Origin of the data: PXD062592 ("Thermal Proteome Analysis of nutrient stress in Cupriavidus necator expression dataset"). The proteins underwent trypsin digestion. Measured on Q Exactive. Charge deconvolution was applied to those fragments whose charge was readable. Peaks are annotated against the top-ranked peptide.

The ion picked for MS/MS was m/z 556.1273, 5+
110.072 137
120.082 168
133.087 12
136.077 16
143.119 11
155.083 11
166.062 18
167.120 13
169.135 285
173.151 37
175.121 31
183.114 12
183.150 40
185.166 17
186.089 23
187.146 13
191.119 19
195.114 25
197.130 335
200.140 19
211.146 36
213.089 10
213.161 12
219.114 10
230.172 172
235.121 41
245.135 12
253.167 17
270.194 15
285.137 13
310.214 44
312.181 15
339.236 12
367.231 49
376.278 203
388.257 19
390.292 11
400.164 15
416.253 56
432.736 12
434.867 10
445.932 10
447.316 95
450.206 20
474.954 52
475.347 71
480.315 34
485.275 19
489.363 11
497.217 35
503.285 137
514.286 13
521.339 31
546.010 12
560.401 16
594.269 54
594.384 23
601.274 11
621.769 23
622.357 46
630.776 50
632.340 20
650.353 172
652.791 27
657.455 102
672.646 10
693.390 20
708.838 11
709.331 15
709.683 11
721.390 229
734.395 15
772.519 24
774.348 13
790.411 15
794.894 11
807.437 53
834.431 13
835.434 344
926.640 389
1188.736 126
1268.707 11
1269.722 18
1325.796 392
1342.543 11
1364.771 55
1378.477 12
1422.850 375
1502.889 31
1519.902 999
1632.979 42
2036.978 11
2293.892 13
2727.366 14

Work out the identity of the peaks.
| m/z | ion |
|---|---|
| 376.278 | y1 |
| 447.316 | y2 |
| 560.401 | y3 |
| 657.455 | y4 |
| 926.640 | y6 |
| 521.339 | y7^2 |
| 1188.736 | y8 |
| 1325.796 | y9 |
| 1422.850 | y10 |
| 474.954 | y10^3 |
| 1519.902 | y11 |
| 1632.979 | y12 |
| 416.253 | b1 |
| 503.285 | b2 |
| 650.353 | b3 |
| 721.390 | b4 |
| 835.434 | b5 |
| 1502.889 | y11-NH3 |
| 485.275 | b2-H2O |
| 632.340 | b3-H2O |
| 388.257 | a1 |
| 622.357 | a3 |
| 807.437 | a5 |
| 167.120 | int PP-CO |
| 169.135 | int PV-CO |
| 183.150 | int LP-CO |
| 185.166 | int VI-CO |
| 186.089 | int AN |
| 191.119 | int FA-CO |
| 195.114 | int PP |
| 197.130 | int PV |
| 211.146 | int LP |
| 213.161 | int VI |
| 219.114 | int FA |
| 235.121 | int PH |
| 270.194 | int LR |
| 285.137 | int HF |
| 310.214 | int LPV |
| 400.164 | int HFD |
| 497.217 | int PHFD |
| 594.269 | int PPHFD |
| 110.072 | imm. H |
| 120.082 | imm. F |
| 230.172 | tag ion |

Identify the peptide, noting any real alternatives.
[TMT6plex]-WSFANLPVIPPHFDLRPIAK[TMT6plex], probability 99%

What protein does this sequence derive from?
DNA topoisomerase (topB, Q0K5G1), residues 61 to 80.

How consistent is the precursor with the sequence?
With a calculated m/z of 556.1272, the error comes to +0.3 ppm.

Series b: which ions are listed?
b1, b2, b3, b4 and b5.

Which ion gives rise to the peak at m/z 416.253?
That peak, m/z 416.253, is b1: the first residue (W), charge 1+.